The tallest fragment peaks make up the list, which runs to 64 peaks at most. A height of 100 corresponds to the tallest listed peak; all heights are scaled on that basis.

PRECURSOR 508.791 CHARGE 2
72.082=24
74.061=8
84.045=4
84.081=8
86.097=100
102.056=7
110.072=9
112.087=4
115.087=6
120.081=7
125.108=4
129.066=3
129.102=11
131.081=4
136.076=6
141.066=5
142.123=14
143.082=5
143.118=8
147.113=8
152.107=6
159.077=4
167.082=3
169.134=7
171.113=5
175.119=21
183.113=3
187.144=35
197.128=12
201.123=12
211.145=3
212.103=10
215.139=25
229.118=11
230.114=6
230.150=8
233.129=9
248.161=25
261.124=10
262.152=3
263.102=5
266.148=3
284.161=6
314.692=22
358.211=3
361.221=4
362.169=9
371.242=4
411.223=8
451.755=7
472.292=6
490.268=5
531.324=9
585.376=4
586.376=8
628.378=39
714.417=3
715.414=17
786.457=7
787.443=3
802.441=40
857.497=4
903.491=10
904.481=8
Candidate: LTSSPGLVSR
Probability correct: 99%
PTMs: none
Backbone bonds with an ion: 8 of 9
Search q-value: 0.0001
Protein match: Heavy metal efflux pump, CzcA family (MXAN_3449, Q1D6S7)
Precursor neutral mass: 1015.567 Da
Residues whose order the peaks leave open: G6-L7
Matched peaks: [(72.082, "imm. V"), (74.061, "imm. T"), (86.097, "imm. L/I"), (112.087, "imm. R-NH3"), (143.118, "internal-GL-CO"), (171.113, "internal-GL"), (175.119, "y1"), (187.144, "a2"), (197.128, "b2-H2O"), (215.139, "b2"), (262.152, "y2"), (284.161, "b3-H2O"), (314.692, "y6++"), (358.211, "y7++"), (361.221, "y3"), (531.324, "y5"), (628.378, "y6"), (715.414, "y7"), (802.441, "y8"), (903.491, "y9")]

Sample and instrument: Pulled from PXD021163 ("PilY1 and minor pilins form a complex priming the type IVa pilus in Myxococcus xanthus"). Taxonomy: Myxococcus xanthus DK 1622. Recorded for this sample: strain: DK1622 derivative. Digestion: trypsin. The mass spectrometer used for acquisition was Q Exactive.